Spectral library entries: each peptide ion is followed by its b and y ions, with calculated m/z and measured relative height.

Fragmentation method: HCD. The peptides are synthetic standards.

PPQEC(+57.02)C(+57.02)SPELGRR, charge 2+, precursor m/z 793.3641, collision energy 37
175.119  74 = y1, 195.113  3 = b2, 323.171  9 = b3, 388.242  2 = y3, 452.214  14 = b4,
501.326  14 = y4, 567.761  9 = y9(2+), 612.245  3 = b5, 632.282  2 = y10(2+), 696.311  15 = y11(2+),
706.308  8 = b12(2+), 727.421  6 = y6, 744.838  100 = y12(2+), 814.453  3 = y7, 859.307  9 = b7,
974.484  3 = y8, 1085.403  9 = b9, 1134.514  5 = y9, 1198.487  2 = b10, 1263.557  3 = y10,
1411.609  14 = b12

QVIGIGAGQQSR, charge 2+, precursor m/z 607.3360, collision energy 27
175.119  2 = y1, 228.134  31 = b2, 262.151  2 = y2, 341.218  10 = b3, 352.178  2 = y7(2+),
390.210  3 = y3, 398.240  11 = b4, 408.720  3 = y8(2+), 437.230  3 = y9(2+), 493.773  10 = y10(2+),
511.324  5 = b5, 518.268  2 = y4, 568.345  1 = b6, 575.290  19 = y5, 639.382  1 = b7,
646.327  12 = y6, 703.348  100 = y7, 816.432  12 = y8, 873.454  61 = y9, 986.538  59 = y10,
1085.606  2 = y11

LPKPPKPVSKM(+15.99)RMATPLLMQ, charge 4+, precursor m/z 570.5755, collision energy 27
147.076  100 = y1, 211.144  8 = b2, 278.117  29 = y2, 339.239  8 = b3, 391.201  1 = y3,
560.321  10 = b15(3+), 592.672  15 = b16(3+), 601.338  1 = y5, 630.367  63 = b17(3+), 668.062  70 = b18(3+),
690.386  2 = y18(3+), 702.385  3 = y6, 711.742  11 = b19(3+), 839.978  8 = b15(2+), 888.505  2 = b16(2+),
945.047  33 = b17(2+), 1001.589  32 = b18(2+)

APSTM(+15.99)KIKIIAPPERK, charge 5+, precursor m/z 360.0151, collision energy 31
147.113  8 = y1, 152.111  3 = y2(2+), 169.097  4 = b2, 265.158  8 = y4(2+), 303.214  8 = y2,
313.685  43 = y5(2+), 349.203  5 = y6(2+), 405.745  2 = y7(2+), 432.257  11 = y3, 437.247  2 = b8(2+),
462.287  2 = y8(2+), 493.789  5 = b9(2+), 529.309  100 = y4, 550.331  7 = b10(2+), 626.362  35 = y5,
697.399  10 = y6, 810.483  4 = y7, 923.567  2 = y8

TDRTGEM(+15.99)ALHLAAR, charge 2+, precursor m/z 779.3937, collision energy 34
175.119  100 = y1, 246.156  11 = y2, 317.193  28 = y3, 373.183  29 = b3, 430.277  19 = y4,
564.759  28 = b10(2+), 567.336  21 = y5, 621.301  12 = b11(2+), 660.295  27 = b6, 671.356  60 = y12(2+),
680.420  9 = y6, 692.338  11 = b13(2+), 751.457  26 = y7, 991.451  16 = b9, 1185.604  9 = y11

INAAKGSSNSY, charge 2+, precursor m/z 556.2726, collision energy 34
182.081  100 = y1, 228.134  72 = b2, 269.113  63 = y2, 299.171  26 = b3, 370.208  11 = b4,
383.156  2 = y3, 422.220  2 = b9(2+), 465.736  4 = b10(2+), 498.303  3 = b5, 555.325  4 = b6,
614.242  4 = y6, 642.357  6 = b7, 729.389  6 = b8, 742.337  24 = y7, 813.374  28 = y8,
843.432  17 = b9, 884.411  45 = y9, 930.464  6 = b10, 998.454  22 = y10

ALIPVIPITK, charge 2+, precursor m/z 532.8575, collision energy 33
147.113  3 = y1, 185.128  56 = b2, 248.160  13 = y2, 286.194  1 = y5(2+), 298.213  7 = b3,
335.729  1 = y6(2+), 361.245  1 = y3, 384.255  99 = y7(2+), 395.265  1 = b4, 440.797  4 = y8(2+),
458.297  100 = y4, 494.334  1 = b5, 571.381  27 = y5, 670.450  12 = y6, 767.503  87 = y7,
880.587  4 = y8

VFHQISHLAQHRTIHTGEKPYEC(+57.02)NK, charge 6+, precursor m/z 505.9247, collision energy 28
147.113  35 = y1, 247.144  64 = b2, 261.156  21 = y2, 384.203  58 = b3, 405.676  75 = y6(2+),
409.189  54 = y10(3+), 425.222  31 = b7(2+), 469.724  30 = y7(2+), 562.756  79 = y9(2+), 578.286  36 = y14(3+),
602.661  28 = b15(3+), 613.280  100 = y10(2+), 690.338  93 = y17(3+), 728.032  35 = y18(3+), 810.345  99 = y6